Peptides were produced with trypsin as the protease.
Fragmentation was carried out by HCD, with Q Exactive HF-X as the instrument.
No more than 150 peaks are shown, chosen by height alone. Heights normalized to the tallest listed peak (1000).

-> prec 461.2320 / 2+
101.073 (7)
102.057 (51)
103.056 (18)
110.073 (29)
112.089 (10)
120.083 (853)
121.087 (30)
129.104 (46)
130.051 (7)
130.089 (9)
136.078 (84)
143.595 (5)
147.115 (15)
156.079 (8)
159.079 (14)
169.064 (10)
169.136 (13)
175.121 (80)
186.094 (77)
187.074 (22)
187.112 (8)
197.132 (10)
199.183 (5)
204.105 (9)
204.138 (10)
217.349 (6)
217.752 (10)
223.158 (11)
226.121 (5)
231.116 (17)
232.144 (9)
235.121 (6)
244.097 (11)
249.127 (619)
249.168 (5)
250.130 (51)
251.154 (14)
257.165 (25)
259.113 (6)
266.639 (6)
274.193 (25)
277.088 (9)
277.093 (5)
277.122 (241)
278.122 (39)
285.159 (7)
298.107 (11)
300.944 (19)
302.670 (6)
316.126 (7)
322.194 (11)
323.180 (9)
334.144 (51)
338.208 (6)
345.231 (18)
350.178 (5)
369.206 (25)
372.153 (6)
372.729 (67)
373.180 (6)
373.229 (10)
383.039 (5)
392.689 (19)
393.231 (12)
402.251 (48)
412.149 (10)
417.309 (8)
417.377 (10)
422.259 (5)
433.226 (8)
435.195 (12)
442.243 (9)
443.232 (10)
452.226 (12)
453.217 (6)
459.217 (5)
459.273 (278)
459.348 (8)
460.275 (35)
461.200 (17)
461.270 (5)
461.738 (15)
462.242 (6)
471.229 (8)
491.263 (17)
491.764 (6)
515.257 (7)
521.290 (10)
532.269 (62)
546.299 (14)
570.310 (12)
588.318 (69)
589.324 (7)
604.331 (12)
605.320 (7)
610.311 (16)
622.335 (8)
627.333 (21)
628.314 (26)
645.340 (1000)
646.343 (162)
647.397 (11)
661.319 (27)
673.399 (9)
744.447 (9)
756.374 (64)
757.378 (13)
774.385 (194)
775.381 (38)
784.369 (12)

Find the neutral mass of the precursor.
The value is 920.449 Da, the product of (m/z − 1.00728) and 2.

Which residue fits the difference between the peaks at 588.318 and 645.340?
That is a gap of 57.022, so it matches glycine (G) (residue mass 57.021).

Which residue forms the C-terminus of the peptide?
R, arginine.

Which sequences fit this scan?
FEGEGGAVR - firm

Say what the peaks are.
- Imm-E, 102.057
- Imm-R-NH3, 112.089
- Imm-F, 120.083
- Imm-F 13C, 121.087
- int(EG-CO), 159.079
- int(EG-H2O), 169.064
- y1, 175.121
- int(EG), 187.074
- int(GEG), 244.097
- a2, 249.127
- a2 13C, 250.130
- y2-NH3, 257.165
- b2-H2O, 259.113
- y2, 274.193
- b2, 277.122
- b2 13C, 278.122
- int(GGAV), 285.159
- b3, 334.144
- y3, 345.231
- y4, 402.251
- y5-NH3, 442.243
- p-H2O++, 452.226
- y5, 459.273
- y5 13C, 460.275
- y6-H2O, 570.310
- y6, 588.318
- y6 13C, 589.324
- y7-H2O, 627.333
- y7-NH3, 628.314
- y7, 645.340
- y7 13C, 646.343
- y8-H2O, 756.374
- y8-H2O 13C, 757.378
- y8, 774.385
- y8 13C, 775.381

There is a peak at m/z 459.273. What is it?
m/z 459.273 is y5: the last 5 residues (GGAVR), charge 1+.

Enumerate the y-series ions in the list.
y1, y2, y3, y4, y5, y6, y7 and y8.

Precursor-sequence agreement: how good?
The mass error is +15.5 ppm, as the calculated m/z is 461.2249.